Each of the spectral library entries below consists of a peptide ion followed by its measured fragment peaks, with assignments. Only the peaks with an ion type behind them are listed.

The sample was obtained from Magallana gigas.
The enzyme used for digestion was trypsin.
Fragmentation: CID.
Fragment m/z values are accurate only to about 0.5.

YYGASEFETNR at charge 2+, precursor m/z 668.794
299.2	40	a2
327.3	19	b2
384.3	21	b3
385.3	8	b3 isotope
390.3	12	y3
427.3	9	a4
455.3	10	b4
519.3	17	y4
587.5	16	y10++
649.3	13	y5-NH3
659.7	64	precursor-H2O++
795.3	23	y6
882.4	60	y7
883.4	21	y7 isotope
953.4	10	y8
1010.5	100	y9
1011.5	38	y9 isotope
Probability correct: 99%

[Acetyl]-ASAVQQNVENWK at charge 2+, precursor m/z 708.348
254.1	14	b3-H2O
272.1	23	b3
333.3	28	y2
371.2	43	b4
447.3	48	y3
448.2	12	y3 isotope
572.9	14	y9++
576.3	64	y4
577.2	17	y4 isotope
608.5	16	y10++
627.2	11	b6
651.9	45	y11++
675.3	13	y5
699.7	100	precursor-H2O++
741.3	12	b7
789.4	34	y6
790.4	18	y6 isotope
840.4	73	b8
841.4	32	b8 isotope
917.4	31	y7
918.4	19	y7 isotope
969.3	30	b9
970.4	16	b9 isotope
1045.4	45	y8
1046.4	32	y8 isotope
1083.5	16	b10
1084.4	12	b10 isotope
1269.5	37	b11
1270.5	27	b11 isotope
Probability correct: 99%

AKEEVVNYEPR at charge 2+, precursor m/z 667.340
272.2	19	y2
658.7	100	precursor-H2O++
659.3	70	precursor-NH3++
678.4	36	y5
679.4	10	y5 isotope
777.4	22	y6
876.5	9	y7
1062.5	17	b9
1134.5	15	y9
Probability correct: 99%